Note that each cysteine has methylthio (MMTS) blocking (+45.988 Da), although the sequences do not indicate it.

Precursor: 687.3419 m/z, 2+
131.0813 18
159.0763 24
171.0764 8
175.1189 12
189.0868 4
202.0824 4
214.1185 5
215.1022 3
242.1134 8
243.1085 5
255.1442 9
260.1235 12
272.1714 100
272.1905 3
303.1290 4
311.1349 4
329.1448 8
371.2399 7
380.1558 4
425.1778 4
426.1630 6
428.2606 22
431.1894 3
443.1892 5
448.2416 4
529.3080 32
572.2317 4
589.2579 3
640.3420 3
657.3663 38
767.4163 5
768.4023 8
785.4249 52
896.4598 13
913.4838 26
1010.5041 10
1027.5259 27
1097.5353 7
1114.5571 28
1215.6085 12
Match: SATSNQQQTGVPR
P(correct): 0.99
Other possibilities: -
Formula: C54H92N20O22; Error: -0.2 ppm; Protein match: C3H1-type domain-containing protein (AXG93_4225s1000, A0A176WRP8); Position in protein: 64-76; Protein's organism: Marchantia polymorpha
Ion assignments: 131.0813 (a2); 159.0763 (b2); 171.0764 (internal-TS-H2O); 175.1189 (y1); 189.0868 (internal-TS); 202.0824 (internal-SN); 242.1134 (b3-H2O); 243.1085 (internal-NQ); 255.1442 (y2-NH3); 260.1235 (b3); 272.1714 (y2); 303.1290 (internal-TSN); 329.1448 (b4-H2O); 371.2399 (y3); 428.2606 (y4); 431.1894 (internal-TSNQ); 443.1892 (b5-H2O); 448.2416 (y8-H2O++); 529.3080 (y5); 572.2317 (b6-NH3); 589.2579 (b6); 640.3420 (y6-NH3); 657.3663 (y6); 767.4163 (y7-H2O); 768.4023 (y7-NH3); 785.4249 (y7); 896.4598 (y8-NH3); 913.4838 (y8); 1010.5041 (y9-NH3); 1027.5259 (y9); 1097.5353 (y10-NH3); 1114.5571 (y10); 1215.6085 (y11)

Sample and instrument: The sample is from Marchantia polymorpha. Digestion protease: trypsin. Acquisition details: instrument Orbitrap Exploris 480, fragmentation HCD.